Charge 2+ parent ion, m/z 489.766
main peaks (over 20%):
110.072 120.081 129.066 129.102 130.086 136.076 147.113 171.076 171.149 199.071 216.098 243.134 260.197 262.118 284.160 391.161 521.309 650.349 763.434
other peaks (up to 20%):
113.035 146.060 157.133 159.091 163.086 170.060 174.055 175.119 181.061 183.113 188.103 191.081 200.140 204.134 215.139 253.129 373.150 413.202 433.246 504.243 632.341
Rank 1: TNLEAW[+3.9949]LK
Confidence: fairly high
Alternative assignments: none close
Modifications: oxidation to kynurenine on W6
Chemical formula: C44H71N11O14
Theoretical neutral mass: 977.5182 Da
Intensity explained: 49%
Protein: Guanine nucleotide-binding protein-like 3 homolog (LOC118281266, A0A2H1W0I7)
Protein positions: 197-204
Species: Spodoptera frugiperda
Fragment ions: 129.102 y1-H2O | 130.086 y1-NH3 | 147.113 y1 | 159.091 imm(W) | 188.103 a2 | 199.071 b2-NH3 | 216.098 b2 | 260.197 y2 | 373.150 int EAW[+3.9949]-H2O | 391.161 int EAW[+3.9949] | 433.246 y3-NH3 | 504.243 int LEAW[+3.9949] | 521.309 y4 | 632.341 y5-H2O | 650.349 y5 | 763.434 y6

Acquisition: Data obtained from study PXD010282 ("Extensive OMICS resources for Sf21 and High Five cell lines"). The study covers Spodoptera frugiperda and Trichoplusia ni. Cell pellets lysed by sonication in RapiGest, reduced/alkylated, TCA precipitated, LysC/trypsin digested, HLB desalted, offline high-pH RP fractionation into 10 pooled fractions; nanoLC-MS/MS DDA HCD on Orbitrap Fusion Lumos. The sample: strain: Sf21; material: cells; extract: tryptic peptides, high pH reversed-phase prefractionated; method: MaxQuant Andromeda peak list, HCD FTMS. Digestion: trypsin. Note that fragments of known charge are reported as if singly charged.